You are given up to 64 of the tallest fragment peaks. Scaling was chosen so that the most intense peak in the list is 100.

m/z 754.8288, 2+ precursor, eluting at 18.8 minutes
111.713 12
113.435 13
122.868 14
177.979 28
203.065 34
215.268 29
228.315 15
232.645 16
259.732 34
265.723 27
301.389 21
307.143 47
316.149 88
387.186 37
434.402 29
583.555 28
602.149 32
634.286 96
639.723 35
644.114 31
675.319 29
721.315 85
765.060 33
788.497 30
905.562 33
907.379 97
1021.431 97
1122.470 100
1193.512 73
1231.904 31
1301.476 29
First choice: SDIATNGESPTEC[+57.0215]K
Probability: 99%
Error: -2.0 ppm
Bond coverage: 8 of 13
Observed mass: 1507.643 Da
Order taken from the database: S1-D2, G7-E8, P10-E12, C13-K14
Annotation: 203.065 is b2; 307.143 is y2; 316.149 is b3; 387.186 is b4; 634.286 is y5; 721.315 is y6; 907.379 is y8; 1021.431 is y9; 1122.470 is y10; 1193.512 is y11

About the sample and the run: The spectra were recorded with HCD fragmentation. Source: synthetic peptides.